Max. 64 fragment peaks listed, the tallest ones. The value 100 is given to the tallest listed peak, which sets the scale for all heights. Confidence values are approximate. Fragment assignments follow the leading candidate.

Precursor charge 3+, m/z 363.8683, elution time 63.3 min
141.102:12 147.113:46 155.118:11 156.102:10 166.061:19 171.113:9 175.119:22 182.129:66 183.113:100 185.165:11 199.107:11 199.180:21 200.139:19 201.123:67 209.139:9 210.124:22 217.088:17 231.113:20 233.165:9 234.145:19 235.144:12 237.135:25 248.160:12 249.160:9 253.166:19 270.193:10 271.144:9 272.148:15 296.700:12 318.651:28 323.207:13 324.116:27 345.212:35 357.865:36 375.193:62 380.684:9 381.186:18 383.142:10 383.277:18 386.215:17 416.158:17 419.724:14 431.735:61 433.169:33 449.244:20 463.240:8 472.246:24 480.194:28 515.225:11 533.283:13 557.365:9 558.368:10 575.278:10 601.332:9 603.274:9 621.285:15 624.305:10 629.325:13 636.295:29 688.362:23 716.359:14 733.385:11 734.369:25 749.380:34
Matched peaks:
147.113 y1
234.145 y2
383.142 y3
480.194 y4
636.295 y5
318.651 y5(2+)
749.380 y6
375.193 y6(2+)
431.735 y7(2+)
472.246 b8(2+)
210.124 b2-H2O
323.207 b3-H2O
296.700 b5-H2O(2+)
419.724 b7-H2O(2+)
463.240 b8-H2O(2+)
200.139 a2
357.865 parent-H2O(3+)
383.277 int LIR
Putative peptide: QVLIRPC[+45.9877]SK, 0.99
PTMs: methylthio (MMTS) blocking on C7
Theoretical neutral mass: 1088.5835 Da
Neutral mass: 1088.583 Da

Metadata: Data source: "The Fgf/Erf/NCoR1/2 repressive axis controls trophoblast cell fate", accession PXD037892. Taxonomy: Mus musculus. Sample conditions: strain: TSGFP trophoblast stem cell line; material: trophoblast stem cells; genotype: Tbl1x-3xFlag overexpression; treatment: PD0325901; dose: 3 µM; extract: anti-FLAG co-immunoprecipitation of nuclear extract, on-bead digest; method: Orbitrap Fusion Lumos. The protease used was trypsin. Fragmentation was carried out by HCD.